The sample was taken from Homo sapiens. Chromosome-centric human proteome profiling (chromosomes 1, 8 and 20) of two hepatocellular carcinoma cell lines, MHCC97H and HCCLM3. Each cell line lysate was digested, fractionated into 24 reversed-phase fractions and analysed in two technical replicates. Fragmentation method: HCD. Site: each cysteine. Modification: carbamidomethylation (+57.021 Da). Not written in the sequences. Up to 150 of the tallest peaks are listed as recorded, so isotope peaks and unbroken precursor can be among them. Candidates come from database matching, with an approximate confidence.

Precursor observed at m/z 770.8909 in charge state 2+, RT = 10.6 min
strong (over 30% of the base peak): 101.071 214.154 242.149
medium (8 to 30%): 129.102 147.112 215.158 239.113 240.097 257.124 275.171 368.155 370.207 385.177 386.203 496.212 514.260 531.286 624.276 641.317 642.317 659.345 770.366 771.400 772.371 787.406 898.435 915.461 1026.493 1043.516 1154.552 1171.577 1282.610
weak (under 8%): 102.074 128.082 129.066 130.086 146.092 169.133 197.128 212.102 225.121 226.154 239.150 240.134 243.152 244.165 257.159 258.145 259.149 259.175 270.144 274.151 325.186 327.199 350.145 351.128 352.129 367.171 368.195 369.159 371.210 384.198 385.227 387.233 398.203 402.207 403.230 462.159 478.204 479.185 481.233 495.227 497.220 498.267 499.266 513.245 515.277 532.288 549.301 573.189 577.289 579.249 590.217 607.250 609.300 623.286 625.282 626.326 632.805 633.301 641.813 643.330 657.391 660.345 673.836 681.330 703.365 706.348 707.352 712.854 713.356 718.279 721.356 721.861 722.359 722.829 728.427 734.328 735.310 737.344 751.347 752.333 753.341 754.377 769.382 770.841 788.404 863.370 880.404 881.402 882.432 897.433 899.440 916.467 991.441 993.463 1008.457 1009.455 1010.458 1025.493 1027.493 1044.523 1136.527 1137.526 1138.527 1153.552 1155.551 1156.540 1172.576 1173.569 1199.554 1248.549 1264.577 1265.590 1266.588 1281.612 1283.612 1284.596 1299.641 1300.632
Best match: [+42.0106]-AQQQKQQQQQQK - 99%
Modified residues: acetylation on the N-terminus
Formula: C62H105N23O23
Theoretical neutral mass: 1539.7754 Da
Backbone bonds with an ion: 7 of 11
Precursor neutral mass: 1539.767 Da
Residues the ladder does not order: A1-K5
Assignments: 101.071 imm(Q), 102.074 imm(Q) M+1, 129.102 y1-H2O, 130.086 y1-NH3, 147.112 y1, 257.159 y2-H2O, 258.145 y2-NH3, 259.149 y2-NH3 M+1, 275.171 y2, 386.203 y3-NH3, 403.230 y3, 514.260 y4-NH3, 531.286 y4, 532.288 y4 M+1, 609.300 b5-NH3, 626.326 b5, 642.317 y5-NH3, 659.345 y5, 660.345 y5 M+1, 754.377 b6, 787.406 y6, 788.404 y6 M+1, 882.432 b7, 898.435 y7-NH3, 899.440 y7-NH3 M+1, 915.461 y7, 916.467 y7 M+1, 993.463 b8-NH3